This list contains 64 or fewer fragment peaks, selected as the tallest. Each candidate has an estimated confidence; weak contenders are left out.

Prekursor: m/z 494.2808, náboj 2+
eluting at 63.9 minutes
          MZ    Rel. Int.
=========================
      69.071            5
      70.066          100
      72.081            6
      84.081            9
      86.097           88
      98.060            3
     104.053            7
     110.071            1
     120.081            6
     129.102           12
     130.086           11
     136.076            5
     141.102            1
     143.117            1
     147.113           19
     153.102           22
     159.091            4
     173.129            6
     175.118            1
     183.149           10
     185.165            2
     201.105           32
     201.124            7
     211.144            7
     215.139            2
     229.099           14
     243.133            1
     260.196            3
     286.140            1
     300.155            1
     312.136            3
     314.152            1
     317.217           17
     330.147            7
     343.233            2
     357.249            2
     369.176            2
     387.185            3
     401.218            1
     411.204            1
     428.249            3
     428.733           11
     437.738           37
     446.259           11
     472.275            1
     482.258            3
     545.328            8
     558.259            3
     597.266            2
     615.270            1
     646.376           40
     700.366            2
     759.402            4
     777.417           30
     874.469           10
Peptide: IPMTVEGLK
Chance of being right: 0.99
Close rivals: none
Elemental formula: C44H78N10O13S
Precursor mass error: -0.0 ppm
Matched intensity: 88%
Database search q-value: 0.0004
Residues the ladder does not order: none
Matched peaks: 70.066 immonium P, 72.081 immonium V, 84.081 immonium K-NH3, 86.097 immonium L/I, 104.053 immonium M, 129.102 y1-H2O, 130.086 y1-NH3, 147.113 y1, 173.129 TV-CO internal, 183.149 a2, 201.105 PM-CO internal, 201.124 TV internal, 211.144 b2, 229.099 PM internal, 260.196 y2, 286.140 VEG internal, 300.155 EGL internal, 312.136 PMT-H2O internal, 317.217 y3, 330.147 PMT internal, 387.185 TVEG internal, 428.249 y4-H2O, 428.733 y8-H2O++, 437.738 y8++, 446.259 y4, 545.328 y5, 558.259 PMTVE internal, 646.376 y6, 759.402 y7-H2O, 777.417 y7, 874.469 y8

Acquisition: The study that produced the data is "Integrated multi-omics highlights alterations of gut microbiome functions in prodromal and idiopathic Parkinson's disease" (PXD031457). The proteins had been digested by trypsin. The data come from Q Exactive HF.